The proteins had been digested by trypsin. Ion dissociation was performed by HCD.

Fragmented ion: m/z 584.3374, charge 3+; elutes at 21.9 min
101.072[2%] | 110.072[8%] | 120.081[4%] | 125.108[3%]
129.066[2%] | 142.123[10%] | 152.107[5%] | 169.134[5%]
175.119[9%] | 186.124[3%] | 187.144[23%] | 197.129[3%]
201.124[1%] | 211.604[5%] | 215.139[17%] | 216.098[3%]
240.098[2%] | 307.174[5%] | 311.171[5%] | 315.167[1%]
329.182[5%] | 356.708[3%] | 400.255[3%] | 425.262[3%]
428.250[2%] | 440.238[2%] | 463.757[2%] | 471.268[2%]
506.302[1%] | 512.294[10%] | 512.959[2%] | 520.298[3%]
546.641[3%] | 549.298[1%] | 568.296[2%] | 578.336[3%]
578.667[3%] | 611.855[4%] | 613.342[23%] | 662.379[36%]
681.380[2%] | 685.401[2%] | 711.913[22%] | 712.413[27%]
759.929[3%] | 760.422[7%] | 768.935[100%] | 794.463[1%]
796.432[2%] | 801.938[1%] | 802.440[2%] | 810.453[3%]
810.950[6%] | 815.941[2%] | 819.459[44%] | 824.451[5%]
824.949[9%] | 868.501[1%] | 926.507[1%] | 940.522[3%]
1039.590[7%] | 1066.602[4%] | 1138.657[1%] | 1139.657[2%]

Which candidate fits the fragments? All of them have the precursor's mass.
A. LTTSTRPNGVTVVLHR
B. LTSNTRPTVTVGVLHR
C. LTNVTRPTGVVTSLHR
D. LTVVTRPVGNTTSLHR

Candidate C: LTNVTRPTGVVTSLHR.

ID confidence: confident
Fragment assignments:
  768.935 y14^2
  819.459 y15^2
  662.379 y12^2
  712.413 y6
  187.144 a2
  613.342 y5
  711.913 y13^2
  215.139 b2
  512.294 y4
  175.119 y1
  110.072 imm H
  760.422 y14-17^2
  1039.590 b10
  810.950 y15-17^2
  329.182 b3
  307.174 y5^2
  311.171 b3-18
  1066.602 y10
  611.855 y11^2
  546.641 y15^3
  356.708 y6^2
  810.453 y15-18^2
  940.522 b9
  759.929 y14-18^2
  578.667 prec-18^3 isotope
  216.098 internal TN
  520.298 b10^2
  425.262 y3
  400.255 a4
  197.129 b2-18
  578.336 prec-18^3
  685.401 b6
  428.250 b4
  471.268 internal NVTR
  512.959 y14^3
  1139.657 b11 isotope
  315.167 internal TNV
  868.501 y8
  1138.657 b11
  201.124 internal VT